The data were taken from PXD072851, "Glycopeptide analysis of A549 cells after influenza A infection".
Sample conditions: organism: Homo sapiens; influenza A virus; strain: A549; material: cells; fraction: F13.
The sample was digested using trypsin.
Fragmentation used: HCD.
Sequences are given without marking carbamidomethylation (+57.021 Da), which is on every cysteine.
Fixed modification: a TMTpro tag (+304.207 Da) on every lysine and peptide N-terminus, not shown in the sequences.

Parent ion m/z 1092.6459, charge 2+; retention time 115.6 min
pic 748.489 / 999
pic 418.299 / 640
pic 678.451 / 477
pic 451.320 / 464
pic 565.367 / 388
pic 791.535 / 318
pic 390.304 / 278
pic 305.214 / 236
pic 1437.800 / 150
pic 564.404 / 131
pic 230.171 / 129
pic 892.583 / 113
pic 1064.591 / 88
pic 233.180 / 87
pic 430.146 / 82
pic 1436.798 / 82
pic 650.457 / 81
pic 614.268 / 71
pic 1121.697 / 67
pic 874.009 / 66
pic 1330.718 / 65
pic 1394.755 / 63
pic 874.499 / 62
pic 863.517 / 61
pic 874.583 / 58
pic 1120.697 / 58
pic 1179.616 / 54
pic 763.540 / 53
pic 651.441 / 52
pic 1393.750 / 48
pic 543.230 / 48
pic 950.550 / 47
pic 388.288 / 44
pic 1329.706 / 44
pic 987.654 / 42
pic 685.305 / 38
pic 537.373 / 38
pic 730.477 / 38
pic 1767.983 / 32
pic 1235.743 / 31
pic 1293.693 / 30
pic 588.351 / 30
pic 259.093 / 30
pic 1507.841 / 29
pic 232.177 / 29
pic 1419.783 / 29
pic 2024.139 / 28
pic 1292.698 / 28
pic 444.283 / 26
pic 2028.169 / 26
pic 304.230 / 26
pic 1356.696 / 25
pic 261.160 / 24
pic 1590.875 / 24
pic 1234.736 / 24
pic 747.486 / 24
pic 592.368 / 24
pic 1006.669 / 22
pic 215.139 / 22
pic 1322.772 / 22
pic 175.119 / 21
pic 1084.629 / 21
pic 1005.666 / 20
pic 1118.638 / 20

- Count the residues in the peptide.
  14 amino acid residues.

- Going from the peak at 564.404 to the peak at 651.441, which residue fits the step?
  The gap amounts to 87.037; the matching residue is serine (S) at residue mass 87.032.

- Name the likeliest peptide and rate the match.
  IFLITLDNSDPSLK
Posterior probability: 0.99

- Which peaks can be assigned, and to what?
  451.320: y1; 564.404: y2; 651.441: y3; 748.489: y4; 863.517: y5; 950.550: y6; 1064.591: y7; 1179.616: y8; 1292.698: y9; 1393.750: y10; 418.299: b1; 565.367: b2; 678.451: b3; 791.535: b4; 892.583: b5; 1005.666: b6; 1120.697: b7; 1234.736: b8; 1436.798: b10; 730.477: y4-H2O; 987.654: b6-H2O; 390.304: a1; 537.373: a2; 650.457: a3; 763.540: a4; 215.139: internal IT; 261.160: internal FL; 305.214: tag ion; 1006.669: b6 iso1; 1121.697: b7 iso1; 1235.743: b8 iso1; 1293.693: y9 iso1; 1394.755: y10 iso1

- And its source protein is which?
  Ubiquitin conjugation factor E4 A (UBE4A, Q14139, Homo sapiens), residues 91 to 104.